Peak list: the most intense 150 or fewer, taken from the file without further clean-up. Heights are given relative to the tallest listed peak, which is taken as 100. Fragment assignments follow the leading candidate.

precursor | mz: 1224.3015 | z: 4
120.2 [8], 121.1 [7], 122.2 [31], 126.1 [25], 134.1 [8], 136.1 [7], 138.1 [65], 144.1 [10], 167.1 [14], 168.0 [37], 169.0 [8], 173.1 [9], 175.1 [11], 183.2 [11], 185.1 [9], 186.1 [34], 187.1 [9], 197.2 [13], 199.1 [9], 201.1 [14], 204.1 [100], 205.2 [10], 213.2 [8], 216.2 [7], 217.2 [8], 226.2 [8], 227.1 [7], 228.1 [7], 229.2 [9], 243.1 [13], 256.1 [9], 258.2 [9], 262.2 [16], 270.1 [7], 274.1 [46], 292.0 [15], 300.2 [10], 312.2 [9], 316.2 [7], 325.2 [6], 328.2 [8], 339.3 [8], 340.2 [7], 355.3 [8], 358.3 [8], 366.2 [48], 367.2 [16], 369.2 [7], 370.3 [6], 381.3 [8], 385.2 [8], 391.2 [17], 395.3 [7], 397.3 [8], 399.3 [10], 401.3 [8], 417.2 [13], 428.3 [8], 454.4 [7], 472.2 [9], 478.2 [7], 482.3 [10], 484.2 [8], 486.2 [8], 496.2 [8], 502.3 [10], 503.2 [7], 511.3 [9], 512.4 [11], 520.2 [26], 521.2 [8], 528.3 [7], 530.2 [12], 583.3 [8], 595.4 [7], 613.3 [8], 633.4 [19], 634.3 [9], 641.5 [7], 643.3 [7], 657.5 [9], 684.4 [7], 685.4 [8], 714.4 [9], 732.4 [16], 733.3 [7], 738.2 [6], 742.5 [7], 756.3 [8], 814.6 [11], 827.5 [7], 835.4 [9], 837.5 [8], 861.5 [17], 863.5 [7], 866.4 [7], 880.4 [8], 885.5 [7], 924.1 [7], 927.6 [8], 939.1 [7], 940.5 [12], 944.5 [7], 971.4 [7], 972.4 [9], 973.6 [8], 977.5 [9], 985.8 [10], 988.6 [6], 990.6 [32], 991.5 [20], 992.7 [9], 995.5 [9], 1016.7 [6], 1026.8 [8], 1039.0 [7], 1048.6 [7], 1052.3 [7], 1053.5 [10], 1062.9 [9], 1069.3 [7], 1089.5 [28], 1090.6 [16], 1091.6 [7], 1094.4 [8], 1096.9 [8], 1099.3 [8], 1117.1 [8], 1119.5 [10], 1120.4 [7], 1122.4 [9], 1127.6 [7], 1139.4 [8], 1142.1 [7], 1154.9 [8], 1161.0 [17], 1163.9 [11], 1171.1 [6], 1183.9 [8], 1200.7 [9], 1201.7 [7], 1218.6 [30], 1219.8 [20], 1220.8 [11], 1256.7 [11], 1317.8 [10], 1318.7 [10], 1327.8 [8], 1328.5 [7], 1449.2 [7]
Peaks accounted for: no ion series assigned
Candidate peptides: none found
Observed mass: 4893.177 Da

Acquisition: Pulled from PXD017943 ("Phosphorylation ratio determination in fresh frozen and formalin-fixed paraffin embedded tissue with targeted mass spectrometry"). Sampled organism(s): Homo sapiens. Recorded for this sample: material: formalin-fixed paraffin-embedded brain tissue; clinical group: normal brain. Instrument = Orbitrap Fusion Lumos. Low-resolution MS/MS; allow 0.5 m/z on fragment masses.